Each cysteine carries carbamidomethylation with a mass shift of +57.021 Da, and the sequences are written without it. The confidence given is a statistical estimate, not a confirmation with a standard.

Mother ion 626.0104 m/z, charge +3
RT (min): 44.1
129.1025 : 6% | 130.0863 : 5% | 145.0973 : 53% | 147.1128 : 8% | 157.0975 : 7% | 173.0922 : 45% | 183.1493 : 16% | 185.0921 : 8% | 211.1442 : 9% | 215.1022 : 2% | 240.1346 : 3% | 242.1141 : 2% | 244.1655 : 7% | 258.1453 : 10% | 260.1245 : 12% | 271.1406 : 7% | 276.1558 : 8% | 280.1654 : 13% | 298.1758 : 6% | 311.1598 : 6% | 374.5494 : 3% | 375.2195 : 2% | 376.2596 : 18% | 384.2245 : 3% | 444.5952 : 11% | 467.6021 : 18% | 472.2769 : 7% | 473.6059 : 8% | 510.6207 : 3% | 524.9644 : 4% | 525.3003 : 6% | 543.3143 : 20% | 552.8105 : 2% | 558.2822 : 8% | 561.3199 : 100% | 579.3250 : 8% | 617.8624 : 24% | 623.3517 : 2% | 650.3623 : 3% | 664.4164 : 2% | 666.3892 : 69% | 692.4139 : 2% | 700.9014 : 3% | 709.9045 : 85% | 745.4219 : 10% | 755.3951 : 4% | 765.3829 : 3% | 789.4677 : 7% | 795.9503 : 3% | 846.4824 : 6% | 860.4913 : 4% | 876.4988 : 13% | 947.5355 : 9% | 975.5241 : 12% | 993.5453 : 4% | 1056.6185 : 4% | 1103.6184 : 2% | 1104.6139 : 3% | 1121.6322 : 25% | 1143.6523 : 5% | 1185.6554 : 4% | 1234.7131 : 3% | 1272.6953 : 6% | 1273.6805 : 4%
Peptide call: [Acetyl]-SRTASPLPLRPDAPVEK
Posterior probability: 0.90
Alternatives: n/a
Formula: C82H138N24O26
Calculated monoisotopic mass: 1875.0214 Da
Bond coverage: 11 of 16
Precursor neutral mass: 1875.009 Da
What each peak is:
y1+	147.1128
y2+	276.1558
y3+	375.2195
y4+	472.2769
y5+	543.3143
y11+	1234.7131
y11++	617.8624
y12++	666.3892
y13++	709.9045
y14++	745.4219
y15++	795.9503
b10+	1121.6322
b10++	561.3199
y1-H2O+	129.1025
y1-NH3+	130.0863
y2-H2O+	258.1453
y5-H2O+	525.3003
y13-H2O++	700.9014
b9-H2O+	947.5355
b10-NH3+	1104.6139
b10-NH3++	552.8105
internal TA-CO	145.0973
internal SP-CO	157.0975
internal TA	173.0922
internal PL-CO	183.1493
internal SP	185.0921
internal PL	211.1442
internal TAS-H2O	242.1141
internal TAS	260.1245
internal SPL-H2O	280.1654
internal SPL	298.1758
internal PLRPD	579.3250
internal PLRPDA	650.3623

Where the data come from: The sample originates from Homo sapiens. Recorded for this sample: strain: U2OS; extract: His10-SUMO-2 conjugate purification (denaturing). The experiment used HCD for fragmentation.